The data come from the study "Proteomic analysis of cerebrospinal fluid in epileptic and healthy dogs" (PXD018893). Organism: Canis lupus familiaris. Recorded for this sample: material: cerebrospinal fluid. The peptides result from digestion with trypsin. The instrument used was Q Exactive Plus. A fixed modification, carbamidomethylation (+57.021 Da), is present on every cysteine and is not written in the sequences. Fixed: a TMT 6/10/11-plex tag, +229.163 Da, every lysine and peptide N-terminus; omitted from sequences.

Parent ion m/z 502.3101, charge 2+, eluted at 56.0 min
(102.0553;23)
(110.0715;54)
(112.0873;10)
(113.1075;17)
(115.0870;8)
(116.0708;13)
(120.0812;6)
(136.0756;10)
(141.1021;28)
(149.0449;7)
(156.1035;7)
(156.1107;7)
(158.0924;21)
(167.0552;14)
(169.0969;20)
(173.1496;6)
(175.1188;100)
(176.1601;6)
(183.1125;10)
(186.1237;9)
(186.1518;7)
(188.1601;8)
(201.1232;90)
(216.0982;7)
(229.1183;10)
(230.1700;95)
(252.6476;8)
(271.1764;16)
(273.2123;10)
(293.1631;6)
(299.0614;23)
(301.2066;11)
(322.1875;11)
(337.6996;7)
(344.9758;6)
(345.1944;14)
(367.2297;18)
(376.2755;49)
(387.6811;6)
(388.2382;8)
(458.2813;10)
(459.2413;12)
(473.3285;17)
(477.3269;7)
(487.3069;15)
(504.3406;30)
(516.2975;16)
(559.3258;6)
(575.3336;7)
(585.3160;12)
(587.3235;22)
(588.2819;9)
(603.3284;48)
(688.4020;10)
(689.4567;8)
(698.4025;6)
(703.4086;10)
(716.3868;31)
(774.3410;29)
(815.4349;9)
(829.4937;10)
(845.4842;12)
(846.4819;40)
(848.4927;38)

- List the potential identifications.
  ASQSLLR
Confidence in the match: fairly high, 95%
Could also be: none in contention

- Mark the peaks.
  imm(R-NH3) = 112.0873, y1-NH3 = 158.0924, y1 = 175.1188, tag ion = 230.1700, y2-NH3 = 271.1764, a1 = 273.2123, b1 = 301.2066, b2 = 388.2382, b3 = 516.2975, a4 = 575.3336, b4-H2O = 585.3160, b4 = 603.3284, b5-H2O = 698.4025, y6 = 703.4086, b6 = 829.4937